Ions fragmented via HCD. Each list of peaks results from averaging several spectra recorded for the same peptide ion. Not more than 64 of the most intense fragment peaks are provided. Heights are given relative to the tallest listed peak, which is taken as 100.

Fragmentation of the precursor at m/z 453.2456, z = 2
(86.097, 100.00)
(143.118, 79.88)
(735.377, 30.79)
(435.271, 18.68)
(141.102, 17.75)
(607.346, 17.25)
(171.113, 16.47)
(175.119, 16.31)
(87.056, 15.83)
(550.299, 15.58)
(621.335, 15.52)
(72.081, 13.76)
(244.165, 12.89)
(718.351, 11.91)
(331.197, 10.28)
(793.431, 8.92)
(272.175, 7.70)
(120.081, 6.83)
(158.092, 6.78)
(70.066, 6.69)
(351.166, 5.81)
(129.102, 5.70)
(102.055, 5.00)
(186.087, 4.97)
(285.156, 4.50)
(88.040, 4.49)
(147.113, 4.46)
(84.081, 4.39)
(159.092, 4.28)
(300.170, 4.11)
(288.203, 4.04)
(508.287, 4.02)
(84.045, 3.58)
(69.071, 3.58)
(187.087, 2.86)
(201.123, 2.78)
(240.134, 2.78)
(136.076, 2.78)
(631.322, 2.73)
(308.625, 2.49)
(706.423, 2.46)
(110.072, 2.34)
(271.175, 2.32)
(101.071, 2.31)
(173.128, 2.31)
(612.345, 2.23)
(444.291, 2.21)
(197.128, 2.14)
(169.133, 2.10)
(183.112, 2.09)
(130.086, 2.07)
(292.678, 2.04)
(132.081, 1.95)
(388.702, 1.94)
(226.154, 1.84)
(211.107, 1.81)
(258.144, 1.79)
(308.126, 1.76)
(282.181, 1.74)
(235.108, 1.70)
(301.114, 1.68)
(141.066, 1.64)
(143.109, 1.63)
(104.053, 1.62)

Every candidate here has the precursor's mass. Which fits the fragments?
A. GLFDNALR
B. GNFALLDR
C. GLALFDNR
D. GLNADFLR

Option D, GLNADFLR.

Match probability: 0.99
Peak assignments:
  86.10 Imm-L/I
  87.06 Imm-N
  88.04 Imm-D
  120.08 Imm-F
  143.12 a2
  158.09 y1-NH3
  171.11 b2
  175.12 y1
  186.09 NA internal
  271.18 y2-NH3
  285.16 b3
  288.20 y2
  301.11 NAD internal
  435.27 y3
  550.30 y4
  621.34 y5
  718.35 y6-NH3
  735.38 y6